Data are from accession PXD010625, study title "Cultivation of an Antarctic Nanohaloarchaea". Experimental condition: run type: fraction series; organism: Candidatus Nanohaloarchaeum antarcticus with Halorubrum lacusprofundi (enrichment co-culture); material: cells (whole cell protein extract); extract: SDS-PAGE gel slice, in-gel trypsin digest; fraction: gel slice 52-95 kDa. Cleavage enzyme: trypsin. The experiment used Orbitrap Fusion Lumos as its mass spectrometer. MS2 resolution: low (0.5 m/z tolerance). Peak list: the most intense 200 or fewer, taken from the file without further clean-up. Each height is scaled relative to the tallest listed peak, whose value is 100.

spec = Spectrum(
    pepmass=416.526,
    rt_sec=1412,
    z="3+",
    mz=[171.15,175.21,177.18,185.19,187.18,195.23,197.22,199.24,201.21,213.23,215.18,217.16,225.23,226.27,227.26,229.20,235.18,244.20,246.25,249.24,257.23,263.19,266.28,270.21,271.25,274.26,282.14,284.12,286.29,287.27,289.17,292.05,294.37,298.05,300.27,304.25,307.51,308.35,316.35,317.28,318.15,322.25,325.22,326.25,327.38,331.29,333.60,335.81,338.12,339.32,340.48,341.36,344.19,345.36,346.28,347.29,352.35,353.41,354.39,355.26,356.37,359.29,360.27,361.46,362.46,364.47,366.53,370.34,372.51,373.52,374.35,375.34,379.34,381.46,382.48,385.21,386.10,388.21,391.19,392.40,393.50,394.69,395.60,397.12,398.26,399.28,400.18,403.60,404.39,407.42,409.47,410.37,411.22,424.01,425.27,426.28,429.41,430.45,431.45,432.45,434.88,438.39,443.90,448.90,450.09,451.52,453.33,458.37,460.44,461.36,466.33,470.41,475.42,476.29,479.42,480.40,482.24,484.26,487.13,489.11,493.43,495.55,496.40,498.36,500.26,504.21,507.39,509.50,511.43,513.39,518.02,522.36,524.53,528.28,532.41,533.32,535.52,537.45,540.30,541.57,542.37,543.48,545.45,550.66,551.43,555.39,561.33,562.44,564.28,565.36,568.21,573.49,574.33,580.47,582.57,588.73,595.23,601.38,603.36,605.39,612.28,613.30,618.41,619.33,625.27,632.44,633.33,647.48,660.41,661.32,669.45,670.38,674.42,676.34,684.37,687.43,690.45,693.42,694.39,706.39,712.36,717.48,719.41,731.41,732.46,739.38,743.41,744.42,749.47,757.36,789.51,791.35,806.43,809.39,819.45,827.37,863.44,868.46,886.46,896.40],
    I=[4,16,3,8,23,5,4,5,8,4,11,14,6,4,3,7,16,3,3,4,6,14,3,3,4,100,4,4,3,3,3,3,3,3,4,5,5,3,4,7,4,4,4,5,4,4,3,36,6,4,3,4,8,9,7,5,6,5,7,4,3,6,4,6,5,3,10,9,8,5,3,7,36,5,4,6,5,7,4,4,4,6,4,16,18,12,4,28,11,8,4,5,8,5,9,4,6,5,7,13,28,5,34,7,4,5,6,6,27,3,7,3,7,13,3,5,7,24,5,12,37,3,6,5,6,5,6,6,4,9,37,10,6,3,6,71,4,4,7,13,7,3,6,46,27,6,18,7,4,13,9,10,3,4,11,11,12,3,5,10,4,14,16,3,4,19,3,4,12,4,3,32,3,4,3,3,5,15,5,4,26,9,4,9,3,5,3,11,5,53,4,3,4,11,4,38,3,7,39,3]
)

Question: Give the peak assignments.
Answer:
y2: 274.26
y5: 533.32
y7: 757.36
y10^2: 550.66
y8: 886.46
y9^2: 493.43
y7^2: 379.34
y6^2: 335.81
y8^2: 443.90
y6: 670.38
a2: 235.18
y1: 175.21
b2: 263.19
y4: 476.29
b3-18: 344.19

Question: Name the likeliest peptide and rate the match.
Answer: {"FDVESHGSDVR": 0.99}